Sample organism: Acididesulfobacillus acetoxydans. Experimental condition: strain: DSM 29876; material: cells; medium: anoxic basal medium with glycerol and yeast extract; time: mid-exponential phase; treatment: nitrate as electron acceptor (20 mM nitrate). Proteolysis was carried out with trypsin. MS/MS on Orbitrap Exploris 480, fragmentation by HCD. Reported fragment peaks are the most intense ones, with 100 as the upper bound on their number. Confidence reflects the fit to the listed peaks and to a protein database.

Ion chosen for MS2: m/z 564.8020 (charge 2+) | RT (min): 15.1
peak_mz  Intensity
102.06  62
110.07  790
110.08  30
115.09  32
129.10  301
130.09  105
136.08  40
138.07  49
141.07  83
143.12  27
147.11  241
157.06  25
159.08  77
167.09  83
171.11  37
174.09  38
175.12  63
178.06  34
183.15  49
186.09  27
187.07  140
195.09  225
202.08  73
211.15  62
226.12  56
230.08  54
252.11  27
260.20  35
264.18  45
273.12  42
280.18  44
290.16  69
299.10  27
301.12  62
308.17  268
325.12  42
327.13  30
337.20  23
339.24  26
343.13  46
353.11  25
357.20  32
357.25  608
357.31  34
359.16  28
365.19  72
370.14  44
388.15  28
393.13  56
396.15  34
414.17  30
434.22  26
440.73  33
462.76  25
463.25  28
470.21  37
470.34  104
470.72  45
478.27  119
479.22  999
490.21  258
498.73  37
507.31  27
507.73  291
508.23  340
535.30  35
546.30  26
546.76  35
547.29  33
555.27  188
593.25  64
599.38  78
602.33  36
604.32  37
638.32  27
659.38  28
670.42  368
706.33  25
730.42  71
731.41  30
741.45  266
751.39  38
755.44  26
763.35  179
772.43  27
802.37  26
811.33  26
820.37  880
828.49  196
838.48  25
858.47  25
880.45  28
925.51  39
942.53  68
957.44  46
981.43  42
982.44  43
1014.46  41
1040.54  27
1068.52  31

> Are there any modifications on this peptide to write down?
No reportable modification.

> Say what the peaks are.
147.11: y1, 260.20: y2, 357.25: y3, 470.34: y4, 599.38: y5, 670.42: y6, 741.45: y7, 828.49: y8, 942.53: y9, 187.07: b2, 301.12: b3, 388.15: b4, 129.10: y1-H2O, 130.09: y1-NH3, 339.24: y3-H2O, 925.51: y9-NH3, 462.76: y9-H2O 2+, 463.25: y9-NH3 2+, 1040.54: y10-NH3, 370.14: b4-H2O, 159.08: a2, 273.12: a3, 359.16: int(SAAE), 102.06: Imm-E

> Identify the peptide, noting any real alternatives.
- ADNSAAEIPLK (0.99)